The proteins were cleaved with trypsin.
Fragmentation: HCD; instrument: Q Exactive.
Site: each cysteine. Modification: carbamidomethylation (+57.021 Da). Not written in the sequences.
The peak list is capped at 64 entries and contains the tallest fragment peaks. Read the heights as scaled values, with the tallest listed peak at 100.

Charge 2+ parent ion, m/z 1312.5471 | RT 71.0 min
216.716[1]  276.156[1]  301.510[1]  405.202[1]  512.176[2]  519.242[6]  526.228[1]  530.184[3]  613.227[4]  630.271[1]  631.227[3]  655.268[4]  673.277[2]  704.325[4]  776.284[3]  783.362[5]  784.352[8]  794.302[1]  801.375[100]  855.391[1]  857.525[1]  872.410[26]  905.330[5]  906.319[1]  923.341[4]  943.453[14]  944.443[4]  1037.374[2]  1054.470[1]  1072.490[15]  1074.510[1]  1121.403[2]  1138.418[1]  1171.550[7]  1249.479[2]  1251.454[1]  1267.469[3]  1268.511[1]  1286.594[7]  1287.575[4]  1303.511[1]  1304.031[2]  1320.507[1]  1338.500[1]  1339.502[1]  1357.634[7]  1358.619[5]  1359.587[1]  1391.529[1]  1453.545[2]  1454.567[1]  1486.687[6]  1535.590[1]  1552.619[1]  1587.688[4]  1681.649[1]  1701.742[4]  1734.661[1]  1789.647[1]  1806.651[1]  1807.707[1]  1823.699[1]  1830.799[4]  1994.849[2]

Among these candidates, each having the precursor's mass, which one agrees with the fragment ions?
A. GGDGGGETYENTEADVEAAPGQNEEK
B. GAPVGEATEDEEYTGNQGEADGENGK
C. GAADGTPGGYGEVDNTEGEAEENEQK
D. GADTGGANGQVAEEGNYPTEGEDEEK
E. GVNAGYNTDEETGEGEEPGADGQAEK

Option A. Matches (b and y ions) = 27 for A, 0 for B, 0 for C, 2 for D and 2 for E.

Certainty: secure
Matched peaks:
y2: 276.16
y3: 405.20
b7-H2O: 512.18
y4: 519.24
internal PGQNE: 526.23
b7: 530.18
b8-H2O: 613.23
y5-NH3: 630.27
b8: 631.23
internal PGQNEE: 655.27
y6: 704.33
b9-H2O: 776.28
y7-H2O: 783.36
y7-NH3: 784.35
b9: 794.30
y7: 801.38
y8-NH3: 855.39
y8: 872.41
b10-H2O: 905.33
b10: 923.34
y9: 943.45
b11: 1037.37
y10-H2O: 1054.47
y10: 1072.49
b12-NH3: 1121.40
b12: 1138.42
y11: 1171.55
b13-H2O: 1249.48
b13: 1267.47
y12: 1286.59
parent-NH3^2+: 1304.03
b14-H2O: 1320.51
b14: 1338.50
b14 isotope: 1339.50
y13: 1357.63
b15: 1453.55
y14: 1486.69
b16-NH3: 1535.59
b16: 1552.62
y15: 1587.69
b17: 1681.65
y16: 1701.74
b18-H2O: 1734.66
b19: 1823.70
y17: 1830.80